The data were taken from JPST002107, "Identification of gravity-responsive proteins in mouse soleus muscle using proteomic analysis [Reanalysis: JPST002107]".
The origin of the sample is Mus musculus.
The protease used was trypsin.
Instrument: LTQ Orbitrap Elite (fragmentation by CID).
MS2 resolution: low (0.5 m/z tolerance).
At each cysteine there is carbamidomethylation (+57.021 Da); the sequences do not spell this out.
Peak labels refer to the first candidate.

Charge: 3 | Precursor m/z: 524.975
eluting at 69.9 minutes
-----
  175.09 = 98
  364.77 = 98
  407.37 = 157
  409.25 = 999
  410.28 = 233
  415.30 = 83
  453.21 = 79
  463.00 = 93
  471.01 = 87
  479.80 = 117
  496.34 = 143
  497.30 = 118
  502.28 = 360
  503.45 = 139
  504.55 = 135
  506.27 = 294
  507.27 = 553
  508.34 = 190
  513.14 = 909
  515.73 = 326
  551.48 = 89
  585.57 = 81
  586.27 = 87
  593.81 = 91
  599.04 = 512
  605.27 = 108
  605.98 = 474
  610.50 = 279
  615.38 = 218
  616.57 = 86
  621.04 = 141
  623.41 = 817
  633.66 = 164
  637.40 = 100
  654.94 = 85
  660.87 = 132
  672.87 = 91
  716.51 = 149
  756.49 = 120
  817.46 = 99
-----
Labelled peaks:
175.09 y1
502.28 y4
615.38 y5
716.51 y6
817.46 y7
409.25 y7++
453.21 b4
756.49 b7
479.80 b9++
593.81 b11++
471.01 b9-H2O++
503.45 y4 iso1
616.57 y5 iso1
ID: PNKIFGVTTLDIVR
Chance of being right: 0.99
Elemental formula: C72H121N19O20; Calculated mass: 1571.9035 Da; Explained intensity: 29%; Backbone bonds with an ion: 7 of 13; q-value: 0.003; From protein: Malate dehydrogenase, mitochondrial (Mdh2, P08249); Cleavage: one end was not made by the enzyme; Order not shown by the fragments: P1-I4, F5-V7, I12-V13